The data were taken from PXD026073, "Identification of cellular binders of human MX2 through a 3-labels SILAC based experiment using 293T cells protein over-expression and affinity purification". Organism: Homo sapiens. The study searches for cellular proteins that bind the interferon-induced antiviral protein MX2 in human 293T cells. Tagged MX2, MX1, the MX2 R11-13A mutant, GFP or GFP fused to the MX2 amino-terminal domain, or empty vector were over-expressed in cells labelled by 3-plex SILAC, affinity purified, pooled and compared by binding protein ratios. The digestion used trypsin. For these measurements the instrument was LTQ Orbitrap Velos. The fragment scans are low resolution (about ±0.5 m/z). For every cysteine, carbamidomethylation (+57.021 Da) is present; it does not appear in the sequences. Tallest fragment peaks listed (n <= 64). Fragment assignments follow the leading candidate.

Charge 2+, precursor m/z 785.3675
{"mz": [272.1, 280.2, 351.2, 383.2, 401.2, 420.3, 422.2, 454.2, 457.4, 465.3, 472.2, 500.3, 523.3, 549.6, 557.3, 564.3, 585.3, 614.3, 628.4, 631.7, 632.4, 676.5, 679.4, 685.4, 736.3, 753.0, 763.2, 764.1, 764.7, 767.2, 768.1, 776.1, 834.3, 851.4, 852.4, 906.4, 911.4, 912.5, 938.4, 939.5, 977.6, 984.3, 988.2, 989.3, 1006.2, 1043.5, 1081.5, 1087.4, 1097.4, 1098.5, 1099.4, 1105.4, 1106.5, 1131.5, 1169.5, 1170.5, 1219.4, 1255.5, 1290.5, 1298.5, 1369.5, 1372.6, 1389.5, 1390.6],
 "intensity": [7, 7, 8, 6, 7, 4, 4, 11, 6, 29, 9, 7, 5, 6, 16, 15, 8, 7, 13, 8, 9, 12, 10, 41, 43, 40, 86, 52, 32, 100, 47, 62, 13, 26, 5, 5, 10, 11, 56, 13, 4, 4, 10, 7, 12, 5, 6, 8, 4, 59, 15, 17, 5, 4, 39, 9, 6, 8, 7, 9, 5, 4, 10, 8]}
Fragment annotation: y2 +VR(+6) (280.2); y3 +A (351.2); y4 +N (465.3); y5 +V (564.3); y6 +D (679.4); y7 +G (736.3); y8 +D (851.4); y9 +S (938.4); y10 +C (1098.5); y11 +A (1169.5); y11++ (585.3); y12 +E (1298.5); y13 +A (1369.5); y13++ (685.4); b3 +SLA (272.1); b4 +E (401.2); b5 +A (472.2); b6 +C (632.4); b8 +SD (834.3); b10 +GD (1006.2); b11 +V (1105.4); b12 +N (1219.4); b13 +A (1290.5); b14 +V (1389.5); y10-NH3 (1081.5); y13-H2O++ (676.5); b4-H2O (383.2); b5-H2O (454.2); b6-H2O (614.3); b10-H2O (988.2); b11-H2O (1087.4); b14-NH3 (1372.6); precursor-H2O++ (776.1); y8 13C (852.4); y9 13C (939.5); b10-H2O 13C (989.3); y10 13C (1099.4); b11 13C (1106.5); y11 13C (1170.5); b14 13C (1390.6)
Candidates:
1. SLAEACSDGDVNAVR(+6), probability 0.99
Mods: a heavy SILAC label on R15 | Elemental formula: C55[13C]6H102N20O26S | Mass error: +0.5 ppm | Explained intensity: 57% | Cleavages seen: 13 of 14 | Neutral mass: 1568.720 Da | Residues the ladder does not order: S1-L2